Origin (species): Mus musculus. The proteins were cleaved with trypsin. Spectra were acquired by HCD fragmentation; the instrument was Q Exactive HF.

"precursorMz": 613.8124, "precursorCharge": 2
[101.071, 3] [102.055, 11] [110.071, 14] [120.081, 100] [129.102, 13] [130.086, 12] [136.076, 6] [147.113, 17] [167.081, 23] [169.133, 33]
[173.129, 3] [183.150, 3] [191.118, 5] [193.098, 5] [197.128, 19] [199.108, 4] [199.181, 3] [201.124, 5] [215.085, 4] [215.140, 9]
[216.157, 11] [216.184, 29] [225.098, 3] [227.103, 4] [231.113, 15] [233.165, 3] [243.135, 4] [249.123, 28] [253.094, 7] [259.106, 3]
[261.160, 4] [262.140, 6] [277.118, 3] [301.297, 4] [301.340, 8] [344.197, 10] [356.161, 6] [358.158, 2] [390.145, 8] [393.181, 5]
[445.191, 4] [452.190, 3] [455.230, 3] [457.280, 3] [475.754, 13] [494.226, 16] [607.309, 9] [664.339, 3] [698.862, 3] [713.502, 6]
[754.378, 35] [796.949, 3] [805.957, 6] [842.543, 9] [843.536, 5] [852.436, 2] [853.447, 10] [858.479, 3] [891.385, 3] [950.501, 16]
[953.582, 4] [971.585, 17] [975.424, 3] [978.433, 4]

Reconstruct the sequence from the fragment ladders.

Precursor record: m/z 613.8124 | charge 2+ | neutral mass 1225.610 Da.

y series, C-terminal end first, starting from the mass of water plus a proton (19.018):
y1 147.113: +128.095 = K
y2 262.140: +115.027 = D
y3 393.181: +131.041 = M
y4 494.226: +101.045 = T
y5 607.309: +113.083 = L/I
y6 754.378: +147.069 = F
y7 853.447: +99.069 = V
y8 950.501: +97.054 = P
Remainder from the last y ion to MH+: 276.12 = tentatively E + F, order unknown

So far the sequence reads <gap 276.12>PVFLTMDK, with masses in place of the unread parts. L is written for L/I.

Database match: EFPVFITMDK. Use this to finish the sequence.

276.12: EF, 276.111 by calculation
Total: 1225.605 Da calculated, 1225.610 Da from the precursor.

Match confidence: 99%
Assigned peaks: 147.113 (y1 +K), 262.140 (y2 +D), 393.181 (y3 +M), 494.226 (y4 +T), 607.309 (y5 +I), 754.378 (y6 +F), 853.447 (y7 +V), 950.501 (y8 +P), 475.754 (y8++), 277.118 (b2 +EF), 129.102 (y1-H2O), 130.086 (y1-NH3), 259.106 (b2-H2O), 356.161 (b3-H2O), 455.230 (b4-H2O), 102.055 (a1), 249.123 (a2), 169.133 (internal PV-CO), 197.128 (internal PV), 215.140 (internal IT), 233.165 (internal FI-CO), 261.160 (internal FI), 344.197 (internal FPV), 457.280 (internal PVFI), 120.081 (F immonium)